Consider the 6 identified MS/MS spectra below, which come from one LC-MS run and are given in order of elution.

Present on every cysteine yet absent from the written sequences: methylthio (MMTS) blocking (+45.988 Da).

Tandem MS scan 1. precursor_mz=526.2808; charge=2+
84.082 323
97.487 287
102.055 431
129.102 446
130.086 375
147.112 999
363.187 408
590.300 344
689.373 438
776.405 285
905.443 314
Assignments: 84.082 imm(K-NH3); 102.055 imm(E); 129.102 y1-H2O+; 130.086 y1-NH3+; 147.112 y1+; 363.187 y3+; 590.300 b5+; 689.373 b6+; 776.405 b7+; 905.443 b8+
Plausible peptides:
1. RQAYAVSEK, probability 99%
Explained intensity: 94%
Measured neutral mass: 1050.547 Da

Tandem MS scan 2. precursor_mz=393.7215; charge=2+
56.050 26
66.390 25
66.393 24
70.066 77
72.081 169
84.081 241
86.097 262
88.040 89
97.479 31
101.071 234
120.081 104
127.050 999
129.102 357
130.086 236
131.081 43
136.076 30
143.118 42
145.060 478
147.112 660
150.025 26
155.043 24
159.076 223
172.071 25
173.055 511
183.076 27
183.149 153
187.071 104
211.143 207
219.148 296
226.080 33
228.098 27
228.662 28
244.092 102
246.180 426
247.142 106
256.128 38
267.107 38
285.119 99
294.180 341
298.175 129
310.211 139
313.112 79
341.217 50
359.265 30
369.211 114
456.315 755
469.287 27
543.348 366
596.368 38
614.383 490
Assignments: 70.066 imm(P); 72.081 imm(V); 84.081 imm(K-NH3); 86.097 imm(L/I); 88.040 imm(D); 129.102 y1-H2O+; 130.086 y1-NH3+; 131.081 AS-CO internal; 145.060 a2+; 147.112 y1+; 155.043 b2-H2O+; 159.076 AS internal; 173.055 b2+; 183.149 PI-CO internal; 187.071 DA internal; 211.143 PI internal; 226.080 b3-H2O+; 228.662 y4++; 244.092 b3+; 246.180 y2+; 256.128 ASP internal; 298.175 SPI internal; 310.211 PIV internal; 313.112 b4-H2O+; 359.265 y3+; 369.211 ASPI internal; 456.315 y4+; 543.348 y5+; 596.368 y6-H2O+; 614.383 y6+
Plausible peptides:
1. GDASPIVK, probability 99%
Explained intensity: 72%
Taxon: Saccharomyces cerevisiae
Measured neutral mass: 785.428 Da

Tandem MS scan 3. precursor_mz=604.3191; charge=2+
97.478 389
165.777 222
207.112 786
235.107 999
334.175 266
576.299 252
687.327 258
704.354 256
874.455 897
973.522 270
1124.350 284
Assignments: 207.112 a2+; 235.107 b2+; 334.175 b3+; 576.299 y6+; 687.327 y7-NH3+; 704.354 y7+; 874.455 y9+; 973.522 y10+
Plausible peptides:
1. SFVAVQGSEVGK, probability 90%
Explained intensity: 82%
Taxon: Saccharomyces cerevisiae
Measured neutral mass: 1206.624 Da

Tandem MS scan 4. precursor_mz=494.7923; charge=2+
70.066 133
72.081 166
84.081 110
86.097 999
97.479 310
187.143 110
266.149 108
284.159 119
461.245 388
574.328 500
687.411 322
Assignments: 86.097 imm(L/I); 284.159 b3-H2O+; 461.245 y4+; 574.328 y5+; 687.411 y6+
Plausible peptides:
1. LSTILTANR, probability 90%
Explained intensity: 71%
Taxon: Saccharomyces cerevisiae
Measured neutral mass: 987.570 Da

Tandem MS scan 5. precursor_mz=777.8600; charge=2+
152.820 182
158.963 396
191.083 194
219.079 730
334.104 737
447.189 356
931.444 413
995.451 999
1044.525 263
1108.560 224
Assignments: 191.083 a2+; 219.079 b2+; 334.104 b3+; 447.189 b4+; 931.444 y8-CH4SO+; 995.451 y8+; 1044.525 y9-CH4SO+
Plausible peptides:
1. M(+15.99)ADLLTNTDM(+15.99)EIR, probability 90%
Explained intensity: 82%
Taxon: Saccharomyces cerevisiae
Measured neutral mass: 1553.705 Da

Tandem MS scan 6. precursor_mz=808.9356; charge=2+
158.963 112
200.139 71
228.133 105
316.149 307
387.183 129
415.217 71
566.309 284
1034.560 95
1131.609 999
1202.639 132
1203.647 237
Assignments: 200.139 IN-CO internal; 228.133 IN internal; 316.149 b3+; 387.183 TDVA internal; 415.217 b4+; 566.309 y10++; 1034.560 y9+; 1131.609 y10+; 1202.639 y11+
Plausible peptides:
1. VTDVAPPINVSTTFR, probability 90%
Explained intensity: 86%
Taxon: Saccharomyces cerevisiae
Measured neutral mass: 1615.857 Da

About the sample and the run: The biological material was derived from Saccharomyces cerevisiae. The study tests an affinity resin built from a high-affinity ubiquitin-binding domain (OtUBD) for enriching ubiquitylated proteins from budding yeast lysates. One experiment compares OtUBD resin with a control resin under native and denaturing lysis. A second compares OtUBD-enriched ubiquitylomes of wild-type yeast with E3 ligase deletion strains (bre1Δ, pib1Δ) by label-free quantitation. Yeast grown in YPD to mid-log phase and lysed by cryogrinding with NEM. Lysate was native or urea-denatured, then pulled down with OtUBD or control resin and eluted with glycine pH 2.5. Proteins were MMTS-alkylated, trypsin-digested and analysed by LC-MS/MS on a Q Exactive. Sample details: material: whole cell lysate, affinity pulldown eluate; medium: YPD; time: mid-exponential phase. The proteins had been digested by trypsin. Instrument of acquisition: Q Exactive.